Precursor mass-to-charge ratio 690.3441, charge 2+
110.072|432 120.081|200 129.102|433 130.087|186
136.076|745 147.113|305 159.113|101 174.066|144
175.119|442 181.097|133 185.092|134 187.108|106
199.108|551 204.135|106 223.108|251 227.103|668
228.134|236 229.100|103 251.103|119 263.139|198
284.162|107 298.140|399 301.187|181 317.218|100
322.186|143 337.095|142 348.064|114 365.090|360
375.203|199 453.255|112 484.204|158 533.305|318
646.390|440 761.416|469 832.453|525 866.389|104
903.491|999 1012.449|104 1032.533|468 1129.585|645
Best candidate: YSPEAADITASVR
Confidence: 0.99
Not ruled out: none
Theoretical neutral mass: 1378.6729 Da | Bond coverage: 8 of 12 | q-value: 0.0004 | Measured neutral mass: 1378.674 Da | Residues the ladder does not order: Y1-S2, T9-V12
Fragment ions:
- 175.119: y1+
- 533.305: y5+
- 646.390: y6+
- 761.416: y7+
- 832.453: y8+
- 903.491: y9+
- 1032.533: y10+
- 1129.585: y11+
- 251.103: b2+
- 223.108: a2+
- 159.113: internal SV-CO
- 185.092: internal SP
- 187.108: internal SV
- 199.108: internal PE-CO
- 227.103: internal PE
- 298.140: internal PEA
- 484.204: internal PEAAD
- 136.076: imm(Y)

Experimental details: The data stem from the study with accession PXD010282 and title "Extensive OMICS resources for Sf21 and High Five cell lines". The study covers Spodoptera frugiperda and Trichoplusia ni. Experimental condition: strain: Sf21; material: cells; extract: tryptic peptides, high pH reversed-phase prefractionated; method: MaxQuant Andromeda peak list, HCD FTMS. The proteins underwent trypsin digestion. Charge deconvolution was applied to those fragments whose charge was readable.